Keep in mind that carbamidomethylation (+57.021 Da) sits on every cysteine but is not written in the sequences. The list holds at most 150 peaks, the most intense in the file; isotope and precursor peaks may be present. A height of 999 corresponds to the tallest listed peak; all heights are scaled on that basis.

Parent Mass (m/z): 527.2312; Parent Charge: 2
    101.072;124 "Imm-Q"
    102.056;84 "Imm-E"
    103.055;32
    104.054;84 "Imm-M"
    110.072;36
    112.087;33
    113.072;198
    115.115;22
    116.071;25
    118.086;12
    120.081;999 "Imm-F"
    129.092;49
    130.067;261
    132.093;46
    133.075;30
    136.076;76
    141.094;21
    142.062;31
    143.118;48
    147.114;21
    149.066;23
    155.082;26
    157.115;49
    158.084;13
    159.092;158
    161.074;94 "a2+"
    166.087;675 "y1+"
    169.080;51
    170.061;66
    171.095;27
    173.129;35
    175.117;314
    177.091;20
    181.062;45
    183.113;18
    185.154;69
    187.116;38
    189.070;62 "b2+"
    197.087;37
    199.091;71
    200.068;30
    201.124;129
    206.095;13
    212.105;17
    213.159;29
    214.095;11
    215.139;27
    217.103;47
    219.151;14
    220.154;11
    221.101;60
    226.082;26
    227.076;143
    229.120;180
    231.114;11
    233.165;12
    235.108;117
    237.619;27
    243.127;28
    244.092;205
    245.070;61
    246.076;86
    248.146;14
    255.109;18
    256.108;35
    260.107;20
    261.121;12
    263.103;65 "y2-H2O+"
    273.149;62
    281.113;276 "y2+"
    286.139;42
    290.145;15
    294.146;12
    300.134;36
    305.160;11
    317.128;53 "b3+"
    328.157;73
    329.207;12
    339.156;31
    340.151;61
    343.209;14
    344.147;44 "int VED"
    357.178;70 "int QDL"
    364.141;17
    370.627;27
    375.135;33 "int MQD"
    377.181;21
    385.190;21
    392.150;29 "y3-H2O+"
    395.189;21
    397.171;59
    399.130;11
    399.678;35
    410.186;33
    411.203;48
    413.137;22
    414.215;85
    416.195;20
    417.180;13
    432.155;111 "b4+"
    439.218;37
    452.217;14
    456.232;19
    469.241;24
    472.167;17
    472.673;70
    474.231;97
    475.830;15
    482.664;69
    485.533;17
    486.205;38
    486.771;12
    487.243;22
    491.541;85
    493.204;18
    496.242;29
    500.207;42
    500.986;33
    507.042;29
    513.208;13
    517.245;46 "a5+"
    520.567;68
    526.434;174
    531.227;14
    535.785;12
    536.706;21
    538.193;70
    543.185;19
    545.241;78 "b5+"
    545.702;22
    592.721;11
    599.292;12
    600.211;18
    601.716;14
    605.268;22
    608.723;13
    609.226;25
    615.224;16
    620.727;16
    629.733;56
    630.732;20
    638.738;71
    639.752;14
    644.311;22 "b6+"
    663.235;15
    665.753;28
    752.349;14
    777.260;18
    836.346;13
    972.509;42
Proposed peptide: GMQDLVEDF
Estimated confidence: 99%
Modifications: none
Formula: C45H68N10O17S
Calculated monoisotopic mass: 1052.4485 Da
Intensity explained: 34%
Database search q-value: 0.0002
Source protein: Keratin, type II cytoskeletal 6A (KRT6A, P02538)
Location: 241-249
Taxon: Homo sapiens
Neutral mass: 1052.448 Da
Specificity: one end was not made by the enzyme
Residues whose order the peaks leave open: G1-M2

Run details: Sample source (organism): Homo sapiens. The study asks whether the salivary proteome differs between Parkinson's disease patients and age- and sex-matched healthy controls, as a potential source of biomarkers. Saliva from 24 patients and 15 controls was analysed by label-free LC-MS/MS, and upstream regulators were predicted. The sample: material: saliva. Digested with trypsin. The instrument in this experiment was Q Exactive.